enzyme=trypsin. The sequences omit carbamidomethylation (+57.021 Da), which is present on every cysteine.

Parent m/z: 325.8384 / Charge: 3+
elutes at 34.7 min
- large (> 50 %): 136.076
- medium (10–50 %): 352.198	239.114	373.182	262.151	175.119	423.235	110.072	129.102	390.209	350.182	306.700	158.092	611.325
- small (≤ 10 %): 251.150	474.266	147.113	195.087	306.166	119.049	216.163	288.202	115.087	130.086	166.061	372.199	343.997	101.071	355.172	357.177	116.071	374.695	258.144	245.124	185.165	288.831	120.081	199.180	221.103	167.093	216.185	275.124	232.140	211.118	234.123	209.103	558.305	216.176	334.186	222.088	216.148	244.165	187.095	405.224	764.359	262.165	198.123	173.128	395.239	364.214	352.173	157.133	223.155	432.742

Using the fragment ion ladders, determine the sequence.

The precursor, m/z 325.8384 with charge state 3+, has neutral mass 974.493 Da.

y ladder from the C-terminus, baseline water + proton = 19.018:
y1 175.119: +156.101 = R
y2 262.151: +87.032 = S
y3 390.209: +128.058 = Q
Step from the final y ion to the whole peptide (MH+): 585.29 = a stretch that the mass alone does not identify

Starting from a proton (1.007), the b series reads from the N-terminus:
b2 239.114: +238.107 = perhaps H + T (order unknown)
b3 352.198: +113.084 = L/I
b4 423.235: +71.037 = A

The complement of y 390.209 lies 163.06 from b 423.235: Y

So far the sequence reads [238.107 Da]LAYQSR, with masses in place of the unread parts. Leu and Ile weigh the same, so both are written L.

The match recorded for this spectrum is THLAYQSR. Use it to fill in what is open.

238.107 Da is TH, whose residues add up to 238.107.
The peptide's calculated mass is 974.493 Da.

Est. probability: 0.99
Assigned peaks: 175.119 [y1] | 262.151 [y2] | 390.209 [y3] | 239.114 [b2] | 352.198 [b3] | 423.235 [b4] | 158.092 [y1-NH3] | 245.124 [y2-NH3] | 372.199 [y3-H2O] | 373.182 [y3-NH3] | 187.095 [y3-NH3 2+] | 221.103 [b2-H2O] | 334.186 [b3-H2O] | 405.224 [b4-H2O] | 211.118 [a2] | 395.239 [a4] | 223.155 [int HL-CO] | 251.150 [int HL] | 101.071 [Q immonium] | 110.072 [H immonium] | 136.076 [Y immonium]